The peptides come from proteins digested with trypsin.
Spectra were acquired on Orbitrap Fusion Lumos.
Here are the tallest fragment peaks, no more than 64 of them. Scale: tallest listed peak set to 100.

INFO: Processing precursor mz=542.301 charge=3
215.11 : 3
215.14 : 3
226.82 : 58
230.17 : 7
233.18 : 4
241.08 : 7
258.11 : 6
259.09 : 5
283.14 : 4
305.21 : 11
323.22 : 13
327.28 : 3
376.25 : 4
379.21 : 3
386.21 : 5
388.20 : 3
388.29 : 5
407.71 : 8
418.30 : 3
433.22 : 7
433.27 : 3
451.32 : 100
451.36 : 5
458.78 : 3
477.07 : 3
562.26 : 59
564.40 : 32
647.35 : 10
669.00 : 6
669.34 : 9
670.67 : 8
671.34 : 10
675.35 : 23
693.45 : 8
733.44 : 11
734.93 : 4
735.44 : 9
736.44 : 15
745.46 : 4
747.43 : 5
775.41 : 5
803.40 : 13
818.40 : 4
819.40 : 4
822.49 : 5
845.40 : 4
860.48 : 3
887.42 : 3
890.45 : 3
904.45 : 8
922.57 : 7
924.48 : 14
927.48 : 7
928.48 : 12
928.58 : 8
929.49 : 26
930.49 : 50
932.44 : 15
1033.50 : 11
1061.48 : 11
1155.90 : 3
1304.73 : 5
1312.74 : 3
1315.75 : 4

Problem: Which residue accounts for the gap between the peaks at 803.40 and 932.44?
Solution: With a residue mass of 129.04, glutamate (E) matches the gap of 129.04.

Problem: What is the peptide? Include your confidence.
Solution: RFEEIQEEIK(+304.21)
Conf.: secure, 99%
Other candidates: none found

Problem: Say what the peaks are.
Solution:
451.32	y1
564.40	y2
693.45	y3
822.49	y4
433.22	b3
562.26	b4
675.35	b5
803.40	b6
932.44	b7
1061.48	b8
647.35	a5
775.41	a6
904.45	a7
1033.50	a8
305.21	cleaved tag

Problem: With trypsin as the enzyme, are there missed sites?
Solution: Count: 1. Location: after R1.

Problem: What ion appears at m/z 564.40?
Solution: You are looking at y2 at m/z 564.40, which corresponds to the last 2 residues (IK), charge 1+.